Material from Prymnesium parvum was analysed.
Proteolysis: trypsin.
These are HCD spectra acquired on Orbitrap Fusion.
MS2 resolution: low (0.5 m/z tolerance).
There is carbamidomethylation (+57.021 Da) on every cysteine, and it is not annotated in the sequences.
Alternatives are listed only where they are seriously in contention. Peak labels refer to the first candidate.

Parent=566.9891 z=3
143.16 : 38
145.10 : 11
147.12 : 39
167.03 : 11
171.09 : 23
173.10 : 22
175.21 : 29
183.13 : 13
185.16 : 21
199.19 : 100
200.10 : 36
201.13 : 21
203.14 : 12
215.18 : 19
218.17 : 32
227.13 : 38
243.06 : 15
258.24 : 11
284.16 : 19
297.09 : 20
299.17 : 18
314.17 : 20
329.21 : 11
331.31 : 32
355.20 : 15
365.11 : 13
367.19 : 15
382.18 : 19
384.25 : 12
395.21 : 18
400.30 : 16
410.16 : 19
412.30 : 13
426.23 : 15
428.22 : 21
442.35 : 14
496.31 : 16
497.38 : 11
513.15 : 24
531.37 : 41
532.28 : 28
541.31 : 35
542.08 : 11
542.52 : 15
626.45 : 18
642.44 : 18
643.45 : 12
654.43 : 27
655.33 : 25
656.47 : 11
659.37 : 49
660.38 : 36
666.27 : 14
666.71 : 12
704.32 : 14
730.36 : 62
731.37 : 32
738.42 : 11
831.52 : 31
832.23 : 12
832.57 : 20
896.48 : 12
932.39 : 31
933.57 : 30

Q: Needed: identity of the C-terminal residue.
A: K (lysine).

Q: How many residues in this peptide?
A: 16 amino acid residues.

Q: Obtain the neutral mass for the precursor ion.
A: The neutral mass is 1697.945 Da, from (m/z − 1.00728) × 3.

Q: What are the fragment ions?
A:
y1 147.12
a2 199.19
y2 218.17
b2 227.13
y3 331.31
y5 531.37
b5 541.31
b6 654.43
y6 659.37
y7 730.36
y7 M+1 731.37
y8 831.52
y9 932.39

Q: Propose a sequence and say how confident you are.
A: LLEQGLITTAQAELAK - 0.99

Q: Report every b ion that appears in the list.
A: b2, b5 and b6.

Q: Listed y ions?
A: y1, y2, y3, y5, y6, y7, y8 and y9.

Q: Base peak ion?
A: The ion a2 gives the peak at m/z 199.19; it corresponds to the first 2 residues (LL), charge 1+, minus CO.